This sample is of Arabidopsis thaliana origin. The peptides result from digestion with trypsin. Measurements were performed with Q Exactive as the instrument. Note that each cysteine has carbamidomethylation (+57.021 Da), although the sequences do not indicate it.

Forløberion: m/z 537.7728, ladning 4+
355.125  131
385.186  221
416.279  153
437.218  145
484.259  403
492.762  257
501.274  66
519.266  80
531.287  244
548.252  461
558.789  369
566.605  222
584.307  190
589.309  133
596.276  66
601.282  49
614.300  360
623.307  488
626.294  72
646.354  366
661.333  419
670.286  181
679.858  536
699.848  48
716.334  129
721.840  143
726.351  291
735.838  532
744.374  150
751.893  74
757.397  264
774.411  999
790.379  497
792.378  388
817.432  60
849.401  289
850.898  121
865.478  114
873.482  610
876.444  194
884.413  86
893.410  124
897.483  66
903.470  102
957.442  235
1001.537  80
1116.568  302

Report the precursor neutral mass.
The expression (m/z − 1.00728) × 4 evaluates to 2147.062 Da.

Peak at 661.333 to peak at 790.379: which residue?
Spacing 129.046 -> glutamate (E), residue mass 129.043.

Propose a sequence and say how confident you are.
KGM(ox)SQLELEDQVQDDLKR
Conf.: 99%

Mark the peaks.
492.762: y8-NH3++
501.274: y8++
548.252: b5
558.789: y9++
614.300: y10-H2O++
623.307: y10++
646.354: y5
661.333: b6
679.858: y11++
744.374: y12++
774.411: y6
790.379: b7
873.482: y7
903.470: b8
1001.537: y8
1116.568: y9